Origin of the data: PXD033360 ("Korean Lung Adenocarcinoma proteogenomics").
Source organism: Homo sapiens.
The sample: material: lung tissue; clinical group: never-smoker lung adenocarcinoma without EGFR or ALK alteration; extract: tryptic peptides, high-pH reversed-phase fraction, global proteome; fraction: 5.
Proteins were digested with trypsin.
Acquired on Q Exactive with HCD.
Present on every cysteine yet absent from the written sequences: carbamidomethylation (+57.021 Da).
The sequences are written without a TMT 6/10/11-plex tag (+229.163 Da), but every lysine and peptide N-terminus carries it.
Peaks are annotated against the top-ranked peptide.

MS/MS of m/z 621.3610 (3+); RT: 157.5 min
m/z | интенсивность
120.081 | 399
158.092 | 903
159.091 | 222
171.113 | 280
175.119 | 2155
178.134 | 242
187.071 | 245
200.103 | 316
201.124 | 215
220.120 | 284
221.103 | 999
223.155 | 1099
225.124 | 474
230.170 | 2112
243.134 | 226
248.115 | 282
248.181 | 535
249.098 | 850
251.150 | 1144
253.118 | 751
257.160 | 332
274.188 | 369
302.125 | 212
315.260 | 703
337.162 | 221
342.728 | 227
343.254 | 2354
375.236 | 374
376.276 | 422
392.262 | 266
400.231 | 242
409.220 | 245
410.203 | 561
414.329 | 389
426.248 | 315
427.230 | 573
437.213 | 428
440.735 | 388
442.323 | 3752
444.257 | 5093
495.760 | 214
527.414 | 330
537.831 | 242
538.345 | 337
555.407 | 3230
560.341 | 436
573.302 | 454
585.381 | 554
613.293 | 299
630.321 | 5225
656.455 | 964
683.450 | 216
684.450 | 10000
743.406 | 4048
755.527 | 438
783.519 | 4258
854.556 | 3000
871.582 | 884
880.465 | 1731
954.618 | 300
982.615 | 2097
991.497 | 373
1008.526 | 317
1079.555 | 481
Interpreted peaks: 175.12 [y1 +R] | 274.19 [y2 +V] | 375.24 [y3 +T] | 444.26 [y4 +S[Dehydrated]] | 573.30 [y5 +E] | 630.32 [y6 +G] | 743.41 [y7 +L] | 880.47 [y8 +H] | 440.74 [y8++] | 1008.53 [y9 +Q] | 1079.56 [y10 +A] | 343.25 [b1 +L] | 442.32 [b2 +V] | 555.41 [b3 +L] | 684.45 [b4 +E] | 783.52 [b5 +V] | 854.56 [b6 +A] | 982.62 [b7 +Q] | 560.34 [b8++ +H] | 158.09 [y1-NH3] | 257.16 [y2-NH3] | 426.25 [y4-H2O] | 427.23 [y4-NH3] | 613.29 [y6-NH3] | 991.50 [y9-NH3] | 495.76 [y9-H2O++] | 315.26 [a1] | 414.33 [a2] | 527.41 [a3] | 656.46 [a4] | 755.53 [a5] | 954.62 [a7] | 171.11 [int VA] | 187.07 [int GE] | 200.10 [int AQ] | 201.12 [int TV] | 223.16 [int HL-CO] | 225.12 [int LE-H2O] | 243.13 [int LE] | 251.15 [int HL] | 337.16 [int AQH] | 437.21 [int HLGE] | 230.17 [cleaved tag]
Best hit: LVLEVAQHLGES[Dehydrated]TVR (very likely, 85%); anything else (long shot, 15%)
Mods: dehydration on S12
Chemical formula: C80[13C]4H141N22[15N]O24
Bonds covered: 14 of 14
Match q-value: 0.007
Taxon: Homo sapiens
Residues whose order the peaks leave open: none